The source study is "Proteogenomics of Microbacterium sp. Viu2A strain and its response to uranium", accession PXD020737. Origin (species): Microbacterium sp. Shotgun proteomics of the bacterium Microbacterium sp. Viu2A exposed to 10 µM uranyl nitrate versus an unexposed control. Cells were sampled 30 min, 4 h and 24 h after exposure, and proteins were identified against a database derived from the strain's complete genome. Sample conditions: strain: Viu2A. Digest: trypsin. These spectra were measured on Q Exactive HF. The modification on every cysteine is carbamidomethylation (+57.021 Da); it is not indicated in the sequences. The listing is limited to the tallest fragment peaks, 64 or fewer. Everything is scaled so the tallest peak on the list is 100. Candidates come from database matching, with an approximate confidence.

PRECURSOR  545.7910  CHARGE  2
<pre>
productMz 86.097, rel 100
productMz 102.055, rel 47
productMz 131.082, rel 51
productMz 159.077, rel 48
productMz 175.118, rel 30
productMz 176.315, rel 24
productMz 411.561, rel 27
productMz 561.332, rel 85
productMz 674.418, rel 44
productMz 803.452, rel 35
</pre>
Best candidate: SAEELSSLVR (99%)
Calculated mass: 1089.5666 Da
Error: +0.8 ppm
Intensity explained: 90%
Bonds covered: 5 of 9
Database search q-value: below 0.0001
Fragment assignments:
- 175.118: y1
- 561.332: y5
- 674.418: y6
- 803.452: y7
- 159.077: b2
- 131.082: a2
- 86.097: immonium L/I
- 102.055: immonium E